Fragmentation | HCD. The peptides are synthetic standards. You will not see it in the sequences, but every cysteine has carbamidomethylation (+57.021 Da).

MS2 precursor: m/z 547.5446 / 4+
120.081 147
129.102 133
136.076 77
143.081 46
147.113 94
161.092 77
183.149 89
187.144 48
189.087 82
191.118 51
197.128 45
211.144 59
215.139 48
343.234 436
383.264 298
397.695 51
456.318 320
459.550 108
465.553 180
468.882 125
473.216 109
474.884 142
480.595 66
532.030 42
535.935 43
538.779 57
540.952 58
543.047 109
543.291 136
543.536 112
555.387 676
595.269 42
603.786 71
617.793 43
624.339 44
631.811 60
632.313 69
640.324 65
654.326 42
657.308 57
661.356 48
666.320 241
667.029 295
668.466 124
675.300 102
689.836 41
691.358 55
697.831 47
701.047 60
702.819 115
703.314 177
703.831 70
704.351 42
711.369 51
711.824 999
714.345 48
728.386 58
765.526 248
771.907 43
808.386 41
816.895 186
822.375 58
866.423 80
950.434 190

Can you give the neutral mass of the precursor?
Neutral mass = 4 × (m/z − 1.00728) = 2186.149 Da.

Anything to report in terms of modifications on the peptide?
None.

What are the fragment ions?
147.113 (y1), 343.234 (y3), 456.318 (y4), 555.387 (y5), 668.466 (y6), 765.526 (y7), 383.264 (y7++), 543.291 (y14+++), 624.339 (y16+++), 667.029 (y17+++), 189.087 (b2), 675.300 (b6), 822.375 (b7), 950.434 (b8), 631.811 (b11++), 711.824 (b12++), 474.884 (b12+++), 816.895 (b14++), 866.423 (b15++), 129.102 (y1-H2O), 702.819 (b12-H2O++), 703.314 (b12-NH3++), 808.386 (b14-NH3++), 161.092 (a2), 543.047 (precursor-H2O++++), 183.149 (int PL-CO), 197.128 (int PV), 211.144 (int PL), 473.216 (int KPSC), 654.326 (int PSCPLV), 120.081 (imm(F)), 632.313 (b11++ 13C)

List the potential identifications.
STQRSDFQKPSCPLVLPVK
Confidence: 99%

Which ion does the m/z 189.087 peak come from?
The signal at m/z 189.087 is annotated b2: the first 2 residues (ST), charge 1+.

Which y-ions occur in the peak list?
y1, y3, y4, y5, y6, y7, y14, y16 and y17.

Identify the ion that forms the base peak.
m/z 711.824, ion b12++, the first 12 residues (STQRSDFQKPSC), charge 2+.